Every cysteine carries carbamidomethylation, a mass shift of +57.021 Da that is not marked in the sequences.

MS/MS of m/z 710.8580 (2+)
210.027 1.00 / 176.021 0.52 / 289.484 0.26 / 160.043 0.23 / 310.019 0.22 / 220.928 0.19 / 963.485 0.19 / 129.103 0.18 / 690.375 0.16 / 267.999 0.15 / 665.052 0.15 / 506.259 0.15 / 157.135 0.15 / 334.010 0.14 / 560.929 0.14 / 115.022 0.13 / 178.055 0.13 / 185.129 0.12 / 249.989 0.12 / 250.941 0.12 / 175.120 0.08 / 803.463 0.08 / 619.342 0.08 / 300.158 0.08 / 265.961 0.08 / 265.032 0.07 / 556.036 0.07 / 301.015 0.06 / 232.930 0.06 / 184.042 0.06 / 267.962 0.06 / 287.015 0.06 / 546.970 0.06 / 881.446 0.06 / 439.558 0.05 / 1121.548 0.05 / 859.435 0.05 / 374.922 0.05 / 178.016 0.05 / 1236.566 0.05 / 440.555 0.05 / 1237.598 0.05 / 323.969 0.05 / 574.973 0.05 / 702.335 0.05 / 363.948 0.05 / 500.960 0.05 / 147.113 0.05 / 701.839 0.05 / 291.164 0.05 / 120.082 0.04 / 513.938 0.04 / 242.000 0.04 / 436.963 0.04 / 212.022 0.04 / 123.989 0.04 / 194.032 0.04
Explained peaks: 147.113 y1+, 291.164 y3+, 506.259 y5+, 619.342 y6+, 690.375 y7+, 803.463 y8+, 963.485 y9+, 1121.548 y11+, 1236.566 y12+, 185.129 b2+, 300.158 b3+, 129.103 y1-H2O+, 157.135 a2+, 702.335 precursor-NH3++
Sequences that fit:
- LADSACLAISQSGK - 0.99
Formula: C58H101N17O22S
Theoretical neutral mass: 1419.7028 Da
Precursor error: -0.9 ppm
Share of listed intensity explained: 22%
Backbone bonds with an ion: 9 of 13
Residues whose order the peaks leave open: L1-A2, S4-A5, S10-Q11, S12-G13

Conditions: Digestion was done with trypsin. Instrument | Q Exactive.